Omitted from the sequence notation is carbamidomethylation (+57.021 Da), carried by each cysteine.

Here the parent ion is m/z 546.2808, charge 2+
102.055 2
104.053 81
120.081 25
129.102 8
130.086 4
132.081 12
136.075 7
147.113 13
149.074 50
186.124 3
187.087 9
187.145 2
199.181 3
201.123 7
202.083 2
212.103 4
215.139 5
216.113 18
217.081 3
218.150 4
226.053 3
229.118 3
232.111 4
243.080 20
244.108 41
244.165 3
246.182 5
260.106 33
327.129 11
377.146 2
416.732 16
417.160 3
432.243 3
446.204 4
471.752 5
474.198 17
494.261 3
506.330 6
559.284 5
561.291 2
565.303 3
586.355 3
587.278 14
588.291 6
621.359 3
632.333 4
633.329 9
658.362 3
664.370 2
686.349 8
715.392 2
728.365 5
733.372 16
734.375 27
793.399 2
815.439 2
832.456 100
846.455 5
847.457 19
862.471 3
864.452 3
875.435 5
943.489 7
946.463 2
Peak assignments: {"y1 +K": 147.113, "y2 +V": 246.182, "y4 +FI": 506.330, "y5 +D": 621.359, "y7 +PN": 832.456, "y7(2+)": 416.732, "b2 +MQ": 260.106, "y1-H2O": 129.102, "y1-NH3": 130.086, "y8-NH3": 943.489, "y8-H2O(2+)": 471.752, "b2-NH3": 243.080, "a2": 232.111, "int(PN)": 212.103, "int(PND)": 327.129, "int(NDF)": 377.146, "int(PNDF)": 474.198, "int(PNDFI)": 587.278, "int(PNDFIV)": 686.349, "imm M": 104.053, "imm F": 120.081}
Best candidate: MQPNDFIVK (confident)
Precursor error: -1.0 ppm
Explained intensity: 55%
Bond coverage: 5 of 8
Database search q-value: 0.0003
Measured neutral mass: 1090.547 Da
Residues the ladder does not order: M1-Q2, P3-N4, F6-I7
Apparently also in the isolation window: GWITAEDVAK (2+), giving y2 218.150, b2 244.108, y4 432.243, y5 561.291, y7 733.372, y8 846.455

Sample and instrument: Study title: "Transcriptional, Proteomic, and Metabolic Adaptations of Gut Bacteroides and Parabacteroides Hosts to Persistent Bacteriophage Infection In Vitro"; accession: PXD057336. Digestion of the proteins employed trypsin. Fragmentation: HCD; instrument: Orbitrap Exploris 480.